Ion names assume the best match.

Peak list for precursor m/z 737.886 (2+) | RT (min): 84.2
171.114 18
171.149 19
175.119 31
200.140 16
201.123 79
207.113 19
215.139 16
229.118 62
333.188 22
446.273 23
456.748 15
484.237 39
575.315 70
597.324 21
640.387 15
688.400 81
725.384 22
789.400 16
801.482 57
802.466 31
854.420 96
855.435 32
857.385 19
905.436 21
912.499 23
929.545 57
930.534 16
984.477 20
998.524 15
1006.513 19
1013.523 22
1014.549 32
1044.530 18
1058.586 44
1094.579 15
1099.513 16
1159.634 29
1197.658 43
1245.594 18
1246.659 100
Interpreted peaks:
m/z 175.119: y1
m/z 201.123: a2
m/z 229.118: b2
m/z 333.188: y3
m/z 446.273: y4
m/z 575.315: y5
m/z 688.400: y6
m/z 801.482: y7
m/z 929.545: y8
m/z 1058.586: y9
m/z 1159.634: y10
m/z 1246.659: y11
Interpretation: VESTEQLIEIASR
Confidence in the match: almost certain, 99%
Modified residues: none; Backbone bonds with an ion: 10 of 12; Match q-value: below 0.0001; Residues the ladder does not order: V1-E2, A11-S12
Looks chimeric with: SKELTTEIDNNIEQISSYK/3 at m/z 738.03, with y4 484.237, y5 597.324, y6 725.384, b7 789.400, y7 854.420, b11 1245.594

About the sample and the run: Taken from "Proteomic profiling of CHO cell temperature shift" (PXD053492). Organism of origin: Cricetulus griseus. Experimental condition: strain: CHO-K1 (monoclonal antibody producing); material: cells; medium: SFM-II; treatment: temperature shift to 31 °C. Peptides were produced with trypsin as the protease. Measured on Orbitrap Eclipse (HCD).